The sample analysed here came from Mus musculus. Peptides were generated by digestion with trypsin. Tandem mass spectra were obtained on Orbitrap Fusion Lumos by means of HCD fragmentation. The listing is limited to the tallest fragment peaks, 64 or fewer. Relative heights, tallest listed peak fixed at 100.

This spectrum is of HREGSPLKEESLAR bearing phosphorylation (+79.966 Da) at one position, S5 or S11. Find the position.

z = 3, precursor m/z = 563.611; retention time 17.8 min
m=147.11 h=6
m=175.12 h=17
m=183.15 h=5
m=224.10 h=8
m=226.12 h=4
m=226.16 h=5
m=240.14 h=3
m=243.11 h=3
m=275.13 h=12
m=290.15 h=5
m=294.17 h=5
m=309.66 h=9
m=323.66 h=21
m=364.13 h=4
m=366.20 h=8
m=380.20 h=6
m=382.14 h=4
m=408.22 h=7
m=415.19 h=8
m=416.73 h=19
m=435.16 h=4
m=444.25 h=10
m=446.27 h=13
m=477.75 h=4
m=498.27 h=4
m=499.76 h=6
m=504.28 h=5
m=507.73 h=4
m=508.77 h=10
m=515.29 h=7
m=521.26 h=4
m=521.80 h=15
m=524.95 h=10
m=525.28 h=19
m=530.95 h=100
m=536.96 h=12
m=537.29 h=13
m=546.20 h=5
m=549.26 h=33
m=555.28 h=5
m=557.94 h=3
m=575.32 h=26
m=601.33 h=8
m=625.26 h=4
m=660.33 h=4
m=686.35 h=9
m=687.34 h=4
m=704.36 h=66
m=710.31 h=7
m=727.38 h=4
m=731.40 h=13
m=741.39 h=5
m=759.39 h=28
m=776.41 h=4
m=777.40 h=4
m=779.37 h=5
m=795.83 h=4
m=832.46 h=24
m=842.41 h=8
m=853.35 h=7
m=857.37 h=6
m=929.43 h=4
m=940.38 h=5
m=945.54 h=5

Position of the modification: S5. Written out: HREGS(ph)PLKEESLAR. S5, not S11, is consistent with y(5) at 575.32, y(6) at 704.36 and y(7) at 832.46.

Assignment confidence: near certain, 99%
Annotation:
- 530.95: prec-H3PO4³⁺
- 704.36: y(6)
- 549.26: b(5)-H3PO4
- 759.39: b(7)-H3PO4
- 575.32: y(5)
- 832.46: y(7)
- 323.66: b(6)-H3PO4²⁺
- 416.73: y(7)²⁺
- 175.12: y(1)
- 521.80: y(9)²⁺
- 446.27: y(4)
- 275.13: b(5)-H3PO4²⁺
- 444.25: b(8)-H3PO4²⁺
- 508.77: b(9)-H3PO4²⁺
- 686.35: y(6)-H2O
- 408.22: y(7)-NH3²⁺
- 380.20: b(7)-H3PO4²⁺
- 857.37: b(7)
- 945.54: y(8)
- 294.17: b(2)
- 557.94: prec-NH3³⁺